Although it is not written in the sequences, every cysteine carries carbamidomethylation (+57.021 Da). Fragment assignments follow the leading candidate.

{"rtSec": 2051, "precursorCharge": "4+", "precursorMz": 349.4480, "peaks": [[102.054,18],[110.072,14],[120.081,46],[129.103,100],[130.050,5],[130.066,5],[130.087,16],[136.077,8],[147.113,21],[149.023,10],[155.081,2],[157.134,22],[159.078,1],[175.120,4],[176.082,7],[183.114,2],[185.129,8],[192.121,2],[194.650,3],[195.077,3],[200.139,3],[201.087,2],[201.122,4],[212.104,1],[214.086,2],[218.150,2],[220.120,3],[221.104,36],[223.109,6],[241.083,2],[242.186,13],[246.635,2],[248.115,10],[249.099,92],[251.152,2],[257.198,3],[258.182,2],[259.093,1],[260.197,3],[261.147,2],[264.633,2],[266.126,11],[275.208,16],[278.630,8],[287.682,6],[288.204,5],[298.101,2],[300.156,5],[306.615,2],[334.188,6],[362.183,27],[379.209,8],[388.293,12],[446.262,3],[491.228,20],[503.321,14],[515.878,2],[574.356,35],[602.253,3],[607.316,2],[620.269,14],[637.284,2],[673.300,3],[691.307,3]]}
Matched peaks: 147.11: y1, 275.21: y2, 388.29: y3, 194.65: y3^2, 503.32: y4, 574.36: y5, 287.68: y5^2, 192.12: y5^3, 266.13: b2, 379.21: b3, 129.10: y1-18, 130.09: y1-17, 257.20: y2-18, 258.18: y2-17, 248.12: b2-18, 249.10: b2-17, 362.18: b3-17, 491.23: b4-17, 620.27: b5-17, 691.31: b6-17, 157.13: int. AI-28, 185.13: int. AI, 201.09: int. EA, 241.08: int. EE-18, 242.19: int. LK, 251.15: int. HI, 259.09: int. EE, 300.16: int. IAD, 102.05: imm(E), 110.07: imm(H)
Interpretation: QHIEEAIADLKK (confident)
PTMs: none | Calculated mass: 1393.7565 Da | Precursor error: +4.6 ppm | Intensity explained: 72% | Bond coverage: 7 of 11 | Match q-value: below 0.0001 | Observed mass: 1393.763 Da | Order taken from the database: Q1-H2, E4-I7

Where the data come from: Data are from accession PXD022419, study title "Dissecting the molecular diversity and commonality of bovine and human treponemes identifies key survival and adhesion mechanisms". Experimental condition: material: cell pellet. Protease: trypsin. The experiment used Q Exactive as its mass spectrometer.